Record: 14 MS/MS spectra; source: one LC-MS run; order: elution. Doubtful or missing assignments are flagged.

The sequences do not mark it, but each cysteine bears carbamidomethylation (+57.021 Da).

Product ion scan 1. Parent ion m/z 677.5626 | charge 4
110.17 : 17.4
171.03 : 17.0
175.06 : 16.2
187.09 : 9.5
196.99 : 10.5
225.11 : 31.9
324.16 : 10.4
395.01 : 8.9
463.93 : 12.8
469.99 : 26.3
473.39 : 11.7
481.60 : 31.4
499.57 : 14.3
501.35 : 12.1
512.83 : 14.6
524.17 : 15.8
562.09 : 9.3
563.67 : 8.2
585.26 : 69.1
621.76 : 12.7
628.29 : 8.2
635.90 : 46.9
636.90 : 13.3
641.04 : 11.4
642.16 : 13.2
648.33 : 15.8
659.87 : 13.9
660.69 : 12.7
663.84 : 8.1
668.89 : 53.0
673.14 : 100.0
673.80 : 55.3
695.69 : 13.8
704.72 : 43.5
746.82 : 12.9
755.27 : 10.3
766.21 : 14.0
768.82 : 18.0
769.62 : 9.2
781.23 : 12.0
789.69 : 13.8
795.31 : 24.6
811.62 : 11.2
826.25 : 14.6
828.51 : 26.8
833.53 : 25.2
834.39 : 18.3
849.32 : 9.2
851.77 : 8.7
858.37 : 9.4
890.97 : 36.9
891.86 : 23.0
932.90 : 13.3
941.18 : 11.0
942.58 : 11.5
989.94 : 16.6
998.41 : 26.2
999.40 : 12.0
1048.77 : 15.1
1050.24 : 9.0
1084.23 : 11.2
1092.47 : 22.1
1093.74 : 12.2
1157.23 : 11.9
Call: HSVAESTNTDEEHTPQQHNPHRR
Assignment confidence: 0.99
Competing matches: none found
Explained peaks: 175.06 (y1), 585.26 (y9^2), 635.90 (y10^2), 704.72 (y11^2), 768.82 (y12^2), 833.53 (y13^2), 890.97 (y14^2), 998.41 (y16^2), 1092.47 (y18^2), 1157.23 (y19^2), 828.51 (y21^3), 225.11 (b2), 324.16 (b3), 395.01 (b4), 524.17 (b5), 826.25 (b8), 196.99 (a2), 673.14 (precursor-H2O^4)

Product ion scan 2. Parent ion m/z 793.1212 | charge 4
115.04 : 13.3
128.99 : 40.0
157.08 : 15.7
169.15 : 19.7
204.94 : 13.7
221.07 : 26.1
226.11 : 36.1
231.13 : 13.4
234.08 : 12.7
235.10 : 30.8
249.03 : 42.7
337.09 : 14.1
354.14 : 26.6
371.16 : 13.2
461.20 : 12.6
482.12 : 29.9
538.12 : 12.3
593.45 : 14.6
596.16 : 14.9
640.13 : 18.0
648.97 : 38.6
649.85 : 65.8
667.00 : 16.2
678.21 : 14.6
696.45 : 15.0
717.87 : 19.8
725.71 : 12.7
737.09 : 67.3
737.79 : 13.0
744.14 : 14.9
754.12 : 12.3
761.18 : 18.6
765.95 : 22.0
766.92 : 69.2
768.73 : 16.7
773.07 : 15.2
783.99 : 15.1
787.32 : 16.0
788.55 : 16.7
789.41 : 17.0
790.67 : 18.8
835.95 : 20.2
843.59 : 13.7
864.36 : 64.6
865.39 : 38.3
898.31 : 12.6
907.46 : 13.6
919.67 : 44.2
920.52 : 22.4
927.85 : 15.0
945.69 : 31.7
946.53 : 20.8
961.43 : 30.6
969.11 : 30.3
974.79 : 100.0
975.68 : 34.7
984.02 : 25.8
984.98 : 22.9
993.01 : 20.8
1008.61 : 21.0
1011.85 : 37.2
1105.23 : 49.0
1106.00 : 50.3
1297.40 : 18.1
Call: M(ox)TSGSKPQQPQQQPVPHPSASNSSASGMSSK
Assignment confidence: 0.90
Competing matches: none found
Explained peaks: 234.08 (y2), 596.16 (y6), 754.12 (y8), 1297.40 (y14), 717.87 (y15^2), 864.36 (y18^2), 1105.23 (y22^2), 737.09 (y22^3), 945.69 (y28^3), 974.79 (y29^3), 249.03 (b2), 961.43 (b9), 128.99 (y1-H2O), 231.13 (b2-H2O), 221.07 (a2), 1008.61 (b30^3 or y30^3)

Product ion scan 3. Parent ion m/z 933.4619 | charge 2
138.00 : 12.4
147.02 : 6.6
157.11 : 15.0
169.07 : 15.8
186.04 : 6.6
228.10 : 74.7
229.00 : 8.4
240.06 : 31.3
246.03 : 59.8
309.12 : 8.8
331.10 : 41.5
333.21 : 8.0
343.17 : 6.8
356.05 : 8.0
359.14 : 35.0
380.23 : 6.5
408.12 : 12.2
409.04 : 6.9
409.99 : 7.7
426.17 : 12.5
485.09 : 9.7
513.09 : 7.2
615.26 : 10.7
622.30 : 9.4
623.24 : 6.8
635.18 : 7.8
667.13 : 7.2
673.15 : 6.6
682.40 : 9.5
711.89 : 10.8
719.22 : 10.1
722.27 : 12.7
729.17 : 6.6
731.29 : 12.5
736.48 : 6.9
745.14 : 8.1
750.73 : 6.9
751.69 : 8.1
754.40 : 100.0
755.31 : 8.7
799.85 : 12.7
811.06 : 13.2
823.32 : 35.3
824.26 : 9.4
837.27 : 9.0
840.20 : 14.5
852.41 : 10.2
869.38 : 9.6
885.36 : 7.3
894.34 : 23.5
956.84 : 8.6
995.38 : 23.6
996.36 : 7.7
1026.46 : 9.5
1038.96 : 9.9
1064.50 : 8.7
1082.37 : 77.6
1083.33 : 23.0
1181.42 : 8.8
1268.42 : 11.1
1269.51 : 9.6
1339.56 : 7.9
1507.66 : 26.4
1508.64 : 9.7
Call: SSAIPAASVSTATSSSQSAR
Assignment confidence: 0.85
Competing matches: SSAIPAASVSTATSSSQASR - 0.15
Explained peaks (first sequence): 333.21 (y3), 635.18 (y6), 722.27 (y7), 823.32 (y8), 894.34 (y9), 995.38 (y10), 1082.37 (y11), 1181.42 (y12), 1268.42 (y13), 1339.56 (y14), 1507.66 (y16), 754.40 (y16^2), 811.06 (y17^2), 359.14 (b4), 1064.50 (y11-H2O), 667.13 (b8-H2O), 147.02 (a2), 331.10 (a4), 157.11 (y1-H2O or b2-H2O), 228.10 (y2-H2O or b3-H2O), 246.03 (b3 or y2), 824.26 (y8 iso1), 996.36 (y10 iso1), 1083.33 (y11 iso1), 1269.51 (y13 iso1), 1508.64 (y16 iso1)

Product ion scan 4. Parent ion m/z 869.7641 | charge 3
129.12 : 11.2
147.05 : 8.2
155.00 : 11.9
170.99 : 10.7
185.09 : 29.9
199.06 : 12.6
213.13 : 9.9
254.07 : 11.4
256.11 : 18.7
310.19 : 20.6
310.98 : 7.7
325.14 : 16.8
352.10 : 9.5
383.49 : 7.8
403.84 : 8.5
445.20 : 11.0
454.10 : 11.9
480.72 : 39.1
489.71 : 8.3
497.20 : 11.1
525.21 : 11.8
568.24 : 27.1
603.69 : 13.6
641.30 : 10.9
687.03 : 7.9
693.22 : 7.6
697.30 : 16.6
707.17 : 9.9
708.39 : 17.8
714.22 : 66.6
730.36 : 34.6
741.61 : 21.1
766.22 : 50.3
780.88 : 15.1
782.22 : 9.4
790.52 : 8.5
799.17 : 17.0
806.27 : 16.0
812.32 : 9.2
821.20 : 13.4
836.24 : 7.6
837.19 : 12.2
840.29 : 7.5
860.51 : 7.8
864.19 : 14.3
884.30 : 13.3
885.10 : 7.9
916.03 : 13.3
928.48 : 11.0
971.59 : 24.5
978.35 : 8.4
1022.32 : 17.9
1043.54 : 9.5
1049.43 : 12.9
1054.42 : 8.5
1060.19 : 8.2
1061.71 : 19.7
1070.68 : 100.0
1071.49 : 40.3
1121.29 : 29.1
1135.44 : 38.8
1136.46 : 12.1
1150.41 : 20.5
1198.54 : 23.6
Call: VLGPTPTSSGSGSTPVKLEDGGGTDYK
Assignment confidence: 0.90
Competing matches: none found
Explained peaks: 147.05 (y1), 310.19 (y2), 697.30 (y7), 812.32 (y8), 1054.42 (y10), 641.30 (y12^2), 884.30 (y18^2), 971.59 (y20^2), 1022.32 (y21^2), 1070.68 (y22^2), 714.22 (y22^3), 1121.29 (y23^2), 1198.54 (y25^2), 799.17 (y25^3), 213.13 (b2), 840.29 (b9), 129.12 (y1-H2O), 185.09 (a2)

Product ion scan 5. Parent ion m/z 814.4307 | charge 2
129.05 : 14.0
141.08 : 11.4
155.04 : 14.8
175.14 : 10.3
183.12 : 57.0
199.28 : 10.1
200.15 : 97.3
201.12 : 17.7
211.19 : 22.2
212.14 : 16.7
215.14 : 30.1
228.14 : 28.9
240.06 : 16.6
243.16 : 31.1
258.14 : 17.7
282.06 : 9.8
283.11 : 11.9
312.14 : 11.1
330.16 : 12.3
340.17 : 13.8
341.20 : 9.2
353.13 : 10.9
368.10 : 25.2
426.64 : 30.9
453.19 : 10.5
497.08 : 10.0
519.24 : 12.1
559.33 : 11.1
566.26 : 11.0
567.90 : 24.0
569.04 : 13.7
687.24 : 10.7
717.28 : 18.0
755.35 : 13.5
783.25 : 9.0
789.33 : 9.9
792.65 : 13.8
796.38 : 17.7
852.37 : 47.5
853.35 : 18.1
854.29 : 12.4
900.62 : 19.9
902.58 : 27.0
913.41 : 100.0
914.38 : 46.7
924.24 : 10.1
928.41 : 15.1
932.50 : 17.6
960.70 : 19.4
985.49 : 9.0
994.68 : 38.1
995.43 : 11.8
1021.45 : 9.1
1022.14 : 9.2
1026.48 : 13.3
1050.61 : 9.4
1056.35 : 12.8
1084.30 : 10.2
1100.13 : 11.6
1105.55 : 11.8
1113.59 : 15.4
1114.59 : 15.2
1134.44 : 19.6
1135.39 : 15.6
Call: EQQESLPPTVIASTK
Assignment confidence: 0.90
Competing matches: none found
Explained peaks: 519.24 (y5), 913.41 (y9), 1026.48 (y10), 1113.59 (y11), 258.14 (b2), 129.05 (y1-H2O), 240.06 (b2-H2O), 368.10 (b3-H2O), 497.08 (b4-H2O), 687.24 (a6), 914.38 (y9 iso1)

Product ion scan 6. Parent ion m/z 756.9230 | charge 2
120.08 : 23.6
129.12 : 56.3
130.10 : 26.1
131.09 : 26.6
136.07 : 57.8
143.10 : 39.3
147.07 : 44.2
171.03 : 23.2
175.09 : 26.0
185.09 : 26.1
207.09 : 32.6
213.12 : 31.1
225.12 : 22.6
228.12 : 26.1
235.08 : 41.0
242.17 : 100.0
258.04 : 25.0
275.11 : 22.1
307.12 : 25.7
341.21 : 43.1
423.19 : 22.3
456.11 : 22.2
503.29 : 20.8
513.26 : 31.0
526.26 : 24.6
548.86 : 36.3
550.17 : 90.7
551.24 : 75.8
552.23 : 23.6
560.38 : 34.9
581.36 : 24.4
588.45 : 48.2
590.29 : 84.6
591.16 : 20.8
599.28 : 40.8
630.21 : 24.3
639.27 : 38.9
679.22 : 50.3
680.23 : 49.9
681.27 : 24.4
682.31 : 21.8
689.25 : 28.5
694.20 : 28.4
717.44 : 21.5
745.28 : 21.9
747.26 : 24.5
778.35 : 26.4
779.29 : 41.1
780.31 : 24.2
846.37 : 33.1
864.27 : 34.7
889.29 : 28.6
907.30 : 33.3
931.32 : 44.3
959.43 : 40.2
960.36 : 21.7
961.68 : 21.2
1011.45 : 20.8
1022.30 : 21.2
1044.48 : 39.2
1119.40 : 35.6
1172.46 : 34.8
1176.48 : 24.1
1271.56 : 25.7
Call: IQVQLNQVSDLQK
Assignment confidence: 0.99
Competing matches: none found
Explained peaks: 147.07 (y1), 275.11 (y2), 503.29 (y4), 590.29 (y5), 689.25 (y6), 931.32 (y8), 1044.48 (y9), 1172.46 (y10), 1271.56 (y11), 242.17 (b2), 341.21 (b3), 129.12 (y1-H2O), 258.04 (y2-NH3), 225.12 (b2-NH3), 591.16 (y5 iso1)

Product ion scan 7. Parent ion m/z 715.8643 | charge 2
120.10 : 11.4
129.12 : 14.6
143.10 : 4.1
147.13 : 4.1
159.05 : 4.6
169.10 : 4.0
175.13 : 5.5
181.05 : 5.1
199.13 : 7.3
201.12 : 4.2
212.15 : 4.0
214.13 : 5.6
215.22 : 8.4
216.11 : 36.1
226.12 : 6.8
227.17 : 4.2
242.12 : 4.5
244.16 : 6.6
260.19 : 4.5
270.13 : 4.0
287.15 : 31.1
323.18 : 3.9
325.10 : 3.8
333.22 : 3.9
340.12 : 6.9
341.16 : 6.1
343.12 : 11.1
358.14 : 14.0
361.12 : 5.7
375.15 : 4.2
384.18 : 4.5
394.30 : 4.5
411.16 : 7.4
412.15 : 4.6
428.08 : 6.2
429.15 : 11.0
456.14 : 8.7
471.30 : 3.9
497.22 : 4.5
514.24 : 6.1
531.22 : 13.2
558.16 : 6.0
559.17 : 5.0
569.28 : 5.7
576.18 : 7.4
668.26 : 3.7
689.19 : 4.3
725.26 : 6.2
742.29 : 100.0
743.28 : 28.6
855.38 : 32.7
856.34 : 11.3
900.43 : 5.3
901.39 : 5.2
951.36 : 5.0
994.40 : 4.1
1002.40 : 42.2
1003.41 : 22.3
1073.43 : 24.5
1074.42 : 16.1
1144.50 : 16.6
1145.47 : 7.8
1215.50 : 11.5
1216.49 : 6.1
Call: SQAAAFLPNPQMR
Assignment confidence: 0.99
Competing matches: none found
Explained peaks: 175.13 (y1), 531.22 (y4), 742.29 (y6), 855.38 (y7), 1002.40 (y8), 1073.43 (y9), 1144.50 (y10), 1215.50 (y11), 216.11 (b2), 287.15 (b3), 358.14 (b4), 429.15 (b5), 576.18 (b6), 689.19 (b7), 900.43 (b9), 514.24 (y4-NH3), 725.26 (y6-NH3), 199.13 (b2-NH3), 270.13 (b3-NH3), 340.12 (b4-H2O), 411.16 (b5-H2O), 558.16 (b6-H2O), 120.10 (F immonium), 743.28 (y6 iso1), 856.34 (y7 iso1), 1003.41 (y8 iso1), 1074.42 (y9 iso1), 1145.47 (y10 iso1), 1216.49 (y11 iso1)

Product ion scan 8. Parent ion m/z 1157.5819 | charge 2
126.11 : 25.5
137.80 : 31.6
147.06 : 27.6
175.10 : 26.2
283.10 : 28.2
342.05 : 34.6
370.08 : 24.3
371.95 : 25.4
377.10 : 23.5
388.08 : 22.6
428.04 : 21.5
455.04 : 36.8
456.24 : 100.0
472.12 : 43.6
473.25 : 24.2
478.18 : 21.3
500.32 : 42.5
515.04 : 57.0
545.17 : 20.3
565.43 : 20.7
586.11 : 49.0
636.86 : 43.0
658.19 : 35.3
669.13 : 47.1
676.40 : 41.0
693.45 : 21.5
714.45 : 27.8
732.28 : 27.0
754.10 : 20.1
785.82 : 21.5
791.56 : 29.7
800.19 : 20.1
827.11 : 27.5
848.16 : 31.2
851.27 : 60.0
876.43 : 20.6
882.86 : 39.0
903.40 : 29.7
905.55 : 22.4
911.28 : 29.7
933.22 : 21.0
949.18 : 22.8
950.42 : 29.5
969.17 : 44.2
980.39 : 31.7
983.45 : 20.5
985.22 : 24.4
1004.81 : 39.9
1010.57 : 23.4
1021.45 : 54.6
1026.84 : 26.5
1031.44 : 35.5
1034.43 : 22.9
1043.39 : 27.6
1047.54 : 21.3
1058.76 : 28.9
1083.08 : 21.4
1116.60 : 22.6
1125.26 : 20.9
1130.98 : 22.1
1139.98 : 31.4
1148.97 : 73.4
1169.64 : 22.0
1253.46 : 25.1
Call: MTGATAAGATTTTSSTGAVGYPVLK
Assignment confidence: 0.90
Competing matches: none found
Explained peaks: 147.06 (y1), 456.24 (y4), 676.40 (y6), 903.40 (y9), 1004.81 (y10), 732.28 (b9), 586.11 (b7-H2O), 714.45 (b9-H2O), 1148.97 (precursor-H2O^2)

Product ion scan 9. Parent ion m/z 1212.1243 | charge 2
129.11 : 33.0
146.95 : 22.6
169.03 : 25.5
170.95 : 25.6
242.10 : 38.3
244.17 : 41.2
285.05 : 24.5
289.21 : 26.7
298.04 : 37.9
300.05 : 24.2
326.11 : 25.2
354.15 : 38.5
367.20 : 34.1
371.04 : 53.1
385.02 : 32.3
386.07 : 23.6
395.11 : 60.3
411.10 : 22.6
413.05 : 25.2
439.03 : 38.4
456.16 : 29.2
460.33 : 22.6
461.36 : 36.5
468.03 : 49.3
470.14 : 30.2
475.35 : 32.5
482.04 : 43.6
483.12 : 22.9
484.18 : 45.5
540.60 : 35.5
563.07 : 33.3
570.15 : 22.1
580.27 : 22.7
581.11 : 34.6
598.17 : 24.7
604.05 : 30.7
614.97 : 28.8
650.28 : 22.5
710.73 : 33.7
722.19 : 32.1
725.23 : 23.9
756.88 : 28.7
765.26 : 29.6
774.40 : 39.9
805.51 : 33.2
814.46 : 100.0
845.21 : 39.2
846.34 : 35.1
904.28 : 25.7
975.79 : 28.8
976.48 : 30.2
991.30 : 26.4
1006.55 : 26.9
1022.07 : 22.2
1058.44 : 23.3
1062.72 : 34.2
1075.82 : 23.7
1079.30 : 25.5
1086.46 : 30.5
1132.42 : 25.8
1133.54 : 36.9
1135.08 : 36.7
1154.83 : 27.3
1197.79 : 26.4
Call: EGLLANPTPVEGLSAEQIESVNR
Assignment confidence: 0.90
Competing matches: none found
Explained peaks: 289.21 (y2), 475.35 (y4), 845.21 (y7), 1132.42 (y10), 814.46 (y15^2), 1062.72 (y20^2), 300.05 (b3), 413.05 (b4), 484.18 (b5), 598.17 (b6), 169.03 (b2-H2O), 580.27 (b6-H2O), 456.16 (a5)

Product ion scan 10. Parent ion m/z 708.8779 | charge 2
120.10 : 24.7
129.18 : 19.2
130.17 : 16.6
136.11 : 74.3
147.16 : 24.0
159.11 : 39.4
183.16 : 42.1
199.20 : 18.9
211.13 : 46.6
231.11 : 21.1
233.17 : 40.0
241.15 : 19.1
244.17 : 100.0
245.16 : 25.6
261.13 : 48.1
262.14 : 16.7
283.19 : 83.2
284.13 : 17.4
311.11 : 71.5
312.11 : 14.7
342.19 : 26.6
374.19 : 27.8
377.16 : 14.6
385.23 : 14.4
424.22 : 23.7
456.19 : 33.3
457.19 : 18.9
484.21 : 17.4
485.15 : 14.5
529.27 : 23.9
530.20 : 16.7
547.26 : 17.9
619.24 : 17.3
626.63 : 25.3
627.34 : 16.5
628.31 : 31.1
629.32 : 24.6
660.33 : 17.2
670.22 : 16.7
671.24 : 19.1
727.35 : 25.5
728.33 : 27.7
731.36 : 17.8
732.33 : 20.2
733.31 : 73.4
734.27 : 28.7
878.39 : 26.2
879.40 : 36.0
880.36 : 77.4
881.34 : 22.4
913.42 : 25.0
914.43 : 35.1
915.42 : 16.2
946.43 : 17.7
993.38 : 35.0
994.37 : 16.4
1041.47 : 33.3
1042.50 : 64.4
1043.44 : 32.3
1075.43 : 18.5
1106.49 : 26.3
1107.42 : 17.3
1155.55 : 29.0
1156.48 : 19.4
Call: (ac)-SVIENVPVNTFR
Assignment confidence: 0.75
Competing matches: none found
Explained peaks: 733.31 (y6), 946.43 (y8), 1075.43 (y9), 342.19 (b3), 880.36 (b8), 619.24 (y5-NH3), 211.13 (b2-H2O), 120.10 (F immonium), 734.27 (y6 iso1), 881.34 (b8 iso1)

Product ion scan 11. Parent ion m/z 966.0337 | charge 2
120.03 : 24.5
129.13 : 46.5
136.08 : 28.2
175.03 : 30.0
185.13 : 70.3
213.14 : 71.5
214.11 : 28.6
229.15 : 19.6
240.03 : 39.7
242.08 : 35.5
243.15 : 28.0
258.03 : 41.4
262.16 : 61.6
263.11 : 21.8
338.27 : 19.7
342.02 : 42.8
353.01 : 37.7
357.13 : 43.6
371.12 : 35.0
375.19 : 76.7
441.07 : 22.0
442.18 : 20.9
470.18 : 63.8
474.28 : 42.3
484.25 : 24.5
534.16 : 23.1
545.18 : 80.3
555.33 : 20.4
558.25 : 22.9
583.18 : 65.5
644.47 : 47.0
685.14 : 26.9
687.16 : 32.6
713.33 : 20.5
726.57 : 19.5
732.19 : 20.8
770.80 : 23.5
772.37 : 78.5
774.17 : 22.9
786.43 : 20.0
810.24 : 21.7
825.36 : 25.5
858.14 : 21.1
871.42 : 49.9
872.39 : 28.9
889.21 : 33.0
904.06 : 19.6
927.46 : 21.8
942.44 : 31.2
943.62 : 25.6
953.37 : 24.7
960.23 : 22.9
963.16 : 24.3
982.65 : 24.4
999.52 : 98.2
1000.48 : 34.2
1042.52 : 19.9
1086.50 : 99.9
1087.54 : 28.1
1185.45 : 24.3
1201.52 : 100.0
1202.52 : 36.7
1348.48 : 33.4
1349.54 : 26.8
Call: LVEQLFDSGAVQVAVISR
Assignment confidence: 0.99
Competing matches: none found
Explained peaks: 175.03 (y1), 262.16 (y2), 375.19 (y3), 474.28 (y4), 545.18 (y5), 644.47 (y6), 772.37 (y7), 871.42 (y8), 942.44 (y9), 999.52 (y10), 1086.50 (y11), 1201.52 (y12), 1348.48 (y13), 213.14 (b2), 342.02 (b3), 470.18 (b4), 583.18 (b5), 786.43 (y15-H2O^2), 713.33 (b6-NH3), 1042.52 (b10-H2O), 185.13 (a2), 555.33 (a5), 120.03 (F immonium), 872.39 (y8 iso1), 1000.48 (y10 iso1), 1087.54 (y11 iso1), 1202.52 (y12 iso1), 1349.54 (y13 iso1)

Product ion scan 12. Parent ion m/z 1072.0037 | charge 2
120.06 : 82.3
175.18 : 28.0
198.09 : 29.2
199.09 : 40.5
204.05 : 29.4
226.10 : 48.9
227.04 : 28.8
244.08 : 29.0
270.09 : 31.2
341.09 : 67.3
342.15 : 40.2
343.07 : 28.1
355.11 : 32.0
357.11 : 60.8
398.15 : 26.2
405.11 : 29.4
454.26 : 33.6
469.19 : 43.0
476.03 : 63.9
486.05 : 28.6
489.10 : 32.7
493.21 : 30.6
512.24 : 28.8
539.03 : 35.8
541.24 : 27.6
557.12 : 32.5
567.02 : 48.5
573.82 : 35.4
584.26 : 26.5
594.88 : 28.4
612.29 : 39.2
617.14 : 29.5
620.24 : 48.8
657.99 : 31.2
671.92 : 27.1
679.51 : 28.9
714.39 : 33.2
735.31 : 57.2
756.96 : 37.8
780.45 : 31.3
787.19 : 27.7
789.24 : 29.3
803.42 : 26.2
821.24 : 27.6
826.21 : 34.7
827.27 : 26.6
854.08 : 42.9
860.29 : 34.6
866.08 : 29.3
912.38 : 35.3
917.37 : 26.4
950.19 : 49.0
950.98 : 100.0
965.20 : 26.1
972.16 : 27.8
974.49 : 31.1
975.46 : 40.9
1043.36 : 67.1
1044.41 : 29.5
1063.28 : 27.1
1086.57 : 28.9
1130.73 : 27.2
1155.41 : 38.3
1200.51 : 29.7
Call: QDPQDYGLADDVFSVQAFK
Assignment confidence: 0.99
Competing matches: none found
Explained peaks: 493.21 (y4), 679.51 (y6), 826.21 (y7), 1155.41 (y10), 780.45 (y14^2), 244.08 (b2), 341.09 (b3), 469.19 (b4), 584.26 (b5), 917.37 (b8), 226.10 (b2-H2O), 787.19 (b7-NH3), 1200.51 (b11-H2O), 120.06 (F immonium)

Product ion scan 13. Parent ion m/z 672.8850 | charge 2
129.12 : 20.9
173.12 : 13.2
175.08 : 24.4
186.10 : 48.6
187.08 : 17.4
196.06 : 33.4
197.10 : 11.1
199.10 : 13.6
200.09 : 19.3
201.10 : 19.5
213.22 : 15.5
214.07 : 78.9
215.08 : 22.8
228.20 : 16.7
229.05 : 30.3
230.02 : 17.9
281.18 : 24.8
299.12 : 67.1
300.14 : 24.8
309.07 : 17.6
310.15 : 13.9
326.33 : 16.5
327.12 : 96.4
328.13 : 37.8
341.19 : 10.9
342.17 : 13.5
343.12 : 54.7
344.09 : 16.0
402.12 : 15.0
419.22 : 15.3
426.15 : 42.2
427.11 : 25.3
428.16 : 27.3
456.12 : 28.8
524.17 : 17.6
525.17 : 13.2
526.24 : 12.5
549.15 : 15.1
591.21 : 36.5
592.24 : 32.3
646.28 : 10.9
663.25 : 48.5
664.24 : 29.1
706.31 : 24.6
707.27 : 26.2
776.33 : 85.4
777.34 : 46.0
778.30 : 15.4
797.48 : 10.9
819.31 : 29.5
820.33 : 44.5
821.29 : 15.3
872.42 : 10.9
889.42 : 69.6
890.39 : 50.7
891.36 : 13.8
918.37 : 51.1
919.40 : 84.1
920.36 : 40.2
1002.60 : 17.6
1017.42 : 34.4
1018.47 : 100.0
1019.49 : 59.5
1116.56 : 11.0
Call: LDNLLINNLFR
Assignment confidence: 0.99
Competing matches: none found
Explained peaks: 175.08 (y1), 549.15 (y4), 663.25 (y5), 776.33 (y6), 889.42 (y7), 1002.60 (y8), 1116.56 (y9), 229.05 (b2), 343.12 (b3), 456.12 (b4), 646.28 (y5-NH3), 872.42 (y7-NH3), 201.10 (a2), 428.16 (a4), 777.34 (y6 iso1), 890.39 (y7 iso1)

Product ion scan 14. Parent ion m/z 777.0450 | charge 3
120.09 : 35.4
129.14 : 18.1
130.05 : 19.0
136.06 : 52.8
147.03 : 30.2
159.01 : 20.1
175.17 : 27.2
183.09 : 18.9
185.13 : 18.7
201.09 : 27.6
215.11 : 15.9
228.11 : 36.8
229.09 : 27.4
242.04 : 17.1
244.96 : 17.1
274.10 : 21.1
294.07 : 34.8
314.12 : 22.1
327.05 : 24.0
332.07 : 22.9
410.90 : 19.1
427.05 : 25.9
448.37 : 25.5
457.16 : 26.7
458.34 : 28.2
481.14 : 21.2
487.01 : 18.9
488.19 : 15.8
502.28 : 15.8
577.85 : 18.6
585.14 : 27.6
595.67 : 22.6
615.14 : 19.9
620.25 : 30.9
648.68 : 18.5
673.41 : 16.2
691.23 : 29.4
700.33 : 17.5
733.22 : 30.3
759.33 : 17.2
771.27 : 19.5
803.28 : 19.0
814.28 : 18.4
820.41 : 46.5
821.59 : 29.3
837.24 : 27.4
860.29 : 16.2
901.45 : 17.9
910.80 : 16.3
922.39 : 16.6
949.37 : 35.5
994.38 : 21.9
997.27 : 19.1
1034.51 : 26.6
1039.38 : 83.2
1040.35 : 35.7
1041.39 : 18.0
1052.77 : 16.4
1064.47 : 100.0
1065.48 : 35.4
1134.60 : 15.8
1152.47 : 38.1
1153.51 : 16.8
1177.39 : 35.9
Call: GPAPSANIESDIIDESLYYFK
Assignment confidence: 0.99
Competing matches: none found
Explained peaks: 147.03 (y1), 294.07 (y2), 457.16 (y3), 620.25 (y4), 733.22 (y5), 820.41 (y6), 949.37 (y7), 1064.47 (y8), 1177.39 (y9), 1052.77 (y18^2), 481.14 (b6), 837.24 (b9), 1039.38 (b11), 1152.47 (b12), 130.05 (y1-NH3), 803.28 (y6-NH3), 691.23 (b8-NH3 or b14^2), 771.27 (precursor-H2O^3), 120.09 (F immonium), 136.06 (Y immonium), 821.59 (y6 iso1), 1040.35 (b11 iso1), 1065.48 (y8 iso1), 1153.51 (b12 iso1)

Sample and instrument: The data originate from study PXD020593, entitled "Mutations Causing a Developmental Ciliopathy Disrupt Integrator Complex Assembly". The study's record names Drosophila melanogaster and Homo sapiens. The protease here was trypsin. The instrument used was Orbitrap Fusion. Expect fragment mass errors of up to 0.5 m/z.